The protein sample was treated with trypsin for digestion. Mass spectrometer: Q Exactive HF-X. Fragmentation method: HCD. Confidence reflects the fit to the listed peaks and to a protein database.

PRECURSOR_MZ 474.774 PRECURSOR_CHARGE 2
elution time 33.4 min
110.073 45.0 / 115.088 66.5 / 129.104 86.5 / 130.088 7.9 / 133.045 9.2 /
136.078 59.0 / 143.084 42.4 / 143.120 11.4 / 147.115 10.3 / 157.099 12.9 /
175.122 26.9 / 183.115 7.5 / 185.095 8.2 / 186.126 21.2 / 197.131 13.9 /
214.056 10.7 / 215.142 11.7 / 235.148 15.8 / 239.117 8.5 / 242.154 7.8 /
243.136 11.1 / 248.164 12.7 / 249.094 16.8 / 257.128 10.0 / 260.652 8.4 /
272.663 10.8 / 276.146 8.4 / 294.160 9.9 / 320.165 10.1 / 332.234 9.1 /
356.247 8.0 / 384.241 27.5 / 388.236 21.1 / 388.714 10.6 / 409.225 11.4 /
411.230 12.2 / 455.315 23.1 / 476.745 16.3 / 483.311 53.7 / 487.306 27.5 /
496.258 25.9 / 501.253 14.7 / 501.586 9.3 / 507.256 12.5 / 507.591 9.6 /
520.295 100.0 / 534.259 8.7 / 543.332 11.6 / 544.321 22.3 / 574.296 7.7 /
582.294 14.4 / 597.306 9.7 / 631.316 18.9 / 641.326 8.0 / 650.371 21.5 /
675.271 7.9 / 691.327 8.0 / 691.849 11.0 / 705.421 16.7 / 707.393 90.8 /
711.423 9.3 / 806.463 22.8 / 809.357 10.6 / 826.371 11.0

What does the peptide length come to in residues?
9 amino acid residues.

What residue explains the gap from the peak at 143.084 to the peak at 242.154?
A difference of 99.070 is observed; it matches valine (V), residue mass 99.068.

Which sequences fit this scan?
AAVGYVVNR (secure)

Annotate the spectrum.
707.393 y6, 115.088 a2, 136.078 imm(Y), 143.084 b2, 487.306 y4, 175.122 y1, 806.463 y7, 650.371 y5, 388.236 y3, 320.165 VGY internal, 242.154 b3
Likely interfering peptide: RGAVVIDNTSAYR [z=3] - 384.241 b4, 409.225 y3, 483.311 b5, 496.258 y4, 597.306 y5, 711.423 b7